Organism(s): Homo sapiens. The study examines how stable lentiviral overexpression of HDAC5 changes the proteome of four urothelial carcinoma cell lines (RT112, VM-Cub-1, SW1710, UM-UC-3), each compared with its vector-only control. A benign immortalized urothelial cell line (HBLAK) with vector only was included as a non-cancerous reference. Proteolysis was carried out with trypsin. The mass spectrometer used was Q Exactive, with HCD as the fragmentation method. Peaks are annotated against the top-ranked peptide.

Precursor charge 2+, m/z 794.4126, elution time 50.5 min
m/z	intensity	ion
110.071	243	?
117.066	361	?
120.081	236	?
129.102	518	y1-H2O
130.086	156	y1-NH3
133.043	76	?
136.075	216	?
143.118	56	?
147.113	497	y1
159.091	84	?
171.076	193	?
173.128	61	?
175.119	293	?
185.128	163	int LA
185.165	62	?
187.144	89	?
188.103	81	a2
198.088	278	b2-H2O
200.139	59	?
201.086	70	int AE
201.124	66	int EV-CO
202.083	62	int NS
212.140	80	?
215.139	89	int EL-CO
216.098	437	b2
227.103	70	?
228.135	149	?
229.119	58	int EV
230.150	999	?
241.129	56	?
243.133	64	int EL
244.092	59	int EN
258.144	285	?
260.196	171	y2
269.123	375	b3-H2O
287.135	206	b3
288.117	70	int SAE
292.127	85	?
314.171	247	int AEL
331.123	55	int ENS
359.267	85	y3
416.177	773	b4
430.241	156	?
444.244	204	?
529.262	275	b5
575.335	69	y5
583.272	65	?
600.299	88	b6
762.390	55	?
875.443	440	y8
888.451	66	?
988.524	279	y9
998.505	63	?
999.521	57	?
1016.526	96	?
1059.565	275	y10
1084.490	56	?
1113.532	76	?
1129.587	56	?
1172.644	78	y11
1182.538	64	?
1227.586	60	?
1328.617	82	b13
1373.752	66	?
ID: (+57.02)-ASAELALGENSEVLK
Confidence: 70%
Competing matches: other (confidence 30%)
Precursor neutral mass: 1586.811 Da